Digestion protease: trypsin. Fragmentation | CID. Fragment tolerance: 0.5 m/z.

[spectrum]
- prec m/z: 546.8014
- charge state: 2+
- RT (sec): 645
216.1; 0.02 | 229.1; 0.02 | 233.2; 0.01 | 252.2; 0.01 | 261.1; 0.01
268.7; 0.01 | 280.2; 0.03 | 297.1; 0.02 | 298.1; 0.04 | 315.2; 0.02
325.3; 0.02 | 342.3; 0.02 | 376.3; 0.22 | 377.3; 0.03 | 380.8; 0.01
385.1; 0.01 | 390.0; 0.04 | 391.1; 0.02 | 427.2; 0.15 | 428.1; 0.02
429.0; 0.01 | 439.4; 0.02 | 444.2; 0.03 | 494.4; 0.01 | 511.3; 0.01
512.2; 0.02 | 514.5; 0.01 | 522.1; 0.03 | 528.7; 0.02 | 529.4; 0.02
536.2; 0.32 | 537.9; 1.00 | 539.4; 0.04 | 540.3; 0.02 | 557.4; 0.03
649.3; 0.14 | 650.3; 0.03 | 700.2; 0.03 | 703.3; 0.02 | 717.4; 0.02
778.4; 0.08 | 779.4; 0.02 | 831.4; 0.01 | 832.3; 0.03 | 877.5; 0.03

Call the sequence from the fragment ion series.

With m/z 546.8014 and charge 2+, the precursor has a neutral mass of 1091.588 Da.

y series, C-terminal residue first, counted from water plus a proton (19.018):
y1 376.3: +357.3 = K(+229.16)
y2 536.2: +159.9 = C(+57.02)
y3 649.3: +113.1 = L/I
y4 778.4: +129.1 = E
y5 877.5: +99.1 = V
What is left from the last y ion to MH+: 215.1 = a gap consistent with N + T, or Q + S

With a proton (1.007) as the starting point, the b ladder from the N-terminus reads:
b 315.2: +314.2 = a gap consistent with Q + W
b 444.2: +129.0 = E
b 557.4: +113.2 = L/I
b 717.4: +160.0 = C(+57.02)
The last b ion falls 357.2 short of MH+ minus water, which corresponds to K(+229.16)

What the steps support is <215.1>VELC(cam)K(tmt); they leave the rest open. I and L are not distinguished.

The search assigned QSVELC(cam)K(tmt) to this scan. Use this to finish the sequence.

- QS: calculated 215.091, observed 215.1
Its calculated mass is 1091.585 Da, and the precursor gives 1091.588.

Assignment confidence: 98%
Annotated peaks:
537.9: parent-H2O(2+)
536.2: y2
376.3: y1
427.2: b4-NH3
649.3: y3
778.4: y4
390.0: y4(2+)
298.1: b3-NH3
539.4: b5-H2O
877.5: y5
377.3: y1 isotope
700.2: b6-NH3
444.2: b4
650.3: y3 isotope
557.4: b5
315.2: b3
439.4: y5(2+)
428.1: b4-NH3 isotope
717.4: b6
779.4: y4 isotope